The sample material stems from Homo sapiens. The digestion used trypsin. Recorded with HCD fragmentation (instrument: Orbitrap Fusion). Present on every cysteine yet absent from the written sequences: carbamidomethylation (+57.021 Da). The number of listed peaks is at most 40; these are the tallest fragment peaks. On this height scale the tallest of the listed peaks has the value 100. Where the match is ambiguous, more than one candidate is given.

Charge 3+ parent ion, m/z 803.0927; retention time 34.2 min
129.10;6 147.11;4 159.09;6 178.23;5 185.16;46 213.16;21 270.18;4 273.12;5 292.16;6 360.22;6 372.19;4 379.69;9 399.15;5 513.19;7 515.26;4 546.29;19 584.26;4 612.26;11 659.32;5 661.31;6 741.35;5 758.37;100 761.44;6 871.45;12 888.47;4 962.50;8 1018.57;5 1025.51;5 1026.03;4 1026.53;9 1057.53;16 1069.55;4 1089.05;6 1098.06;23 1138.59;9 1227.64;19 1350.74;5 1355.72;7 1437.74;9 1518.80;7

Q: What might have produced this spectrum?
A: VLGSGAFGTVYKGIWIPDGENVK
Estimated probability: 99%

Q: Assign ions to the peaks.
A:
y1-H2O	129.10
y1	147.11
Imm-W	159.09
a2	185.16
b2	213.16
b3	270.18
internal-GSGA	273.12
internal-YK	292.16
y3	360.22
y7++	379.69
internal-PDGE	399.15
internal-PDGEN	513.19
y5	546.29
internal-PDGENV	612.26
y6	661.31
y7-NH3	741.35
y7	758.37
y8	871.45
y16++	888.47
y19++	1026.03
y19++ isotope	1026.53
y9	1057.53
y20++	1069.55
y21-H2O++	1089.05
y21++	1098.06
y11	1227.64
b14	1350.74
y12	1355.72
y13	1518.80

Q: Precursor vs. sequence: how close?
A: The calculated m/z equals 803.0934; accordingly, the error equals -0.9 ppm.

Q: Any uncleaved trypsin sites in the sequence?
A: 1, after K12.

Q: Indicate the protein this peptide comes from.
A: Receptor tyrosine-protein kinase erbB-2 (ERBB2, P04626), residues 725 to 747.